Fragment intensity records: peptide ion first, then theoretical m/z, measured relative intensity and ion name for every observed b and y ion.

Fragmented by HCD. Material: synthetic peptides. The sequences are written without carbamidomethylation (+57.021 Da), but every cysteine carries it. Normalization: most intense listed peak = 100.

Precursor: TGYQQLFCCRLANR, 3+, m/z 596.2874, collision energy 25
159.076 9 b2
175.119 1 y1
289.162 1 y2
315.196 1 y5(2+)
322.140 12 b3
360.199 1 y3
395.211 3 y6(2+)
450.198 8 b4
473.283 1 y4
475.226 18 y7(2+)
548.761 52 y8(2+)
578.257 4 b5
605.303 56 y9(2+)
669.332 100 y10(2+)
691.341 3 b6
733.361 82 y11(2+)
806.872 1 b13(2+)
814.893 21 y12(2+)
838.409 1 b7
843.404 18 y13(2+)

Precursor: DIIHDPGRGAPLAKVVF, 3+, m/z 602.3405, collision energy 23
166.086 8 y1
229.118 15 b2
265.155 17 y2
342.202 5 b3
364.223 2 y3
387.250 4 y7(2+)
452.735 3 b8(2+)
479.261 9 b4
492.318 1 y4
516.765 14 b10(2+)
565.291 1 b11(2+)
594.288 53 b5
606.367 100 y12(2+)
621.833 4 b12(2+)
657.352 12 b13(2+)
663.880 15 y13(2+)
721.399 21 b14(2+)
732.410 27 y14(2+)
770.933 21 b15(2+)
773.492 4 y7
788.952 13 y15(2+)
1032.522 2 b10
1211.726 1 y12

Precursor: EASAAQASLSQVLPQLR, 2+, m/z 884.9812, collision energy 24
175.119 5 y1
288.119 2 b3
359.156 5 b4
430.193 7 b5
513.314 100 y4
558.252 9 b6
626.398 32 y5
629.289 10 b7
716.321 5 b8
725.467 10 y6
829.405 5 b9
853.525 8 y7
940.557 28 y8
1044.496 2 b11
1053.641 11 y9
1140.674 27 y10
1143.564 14 b12
1211.711 22 y11
1256.648 15 b13
1339.769 15 y12
1410.806 5 y13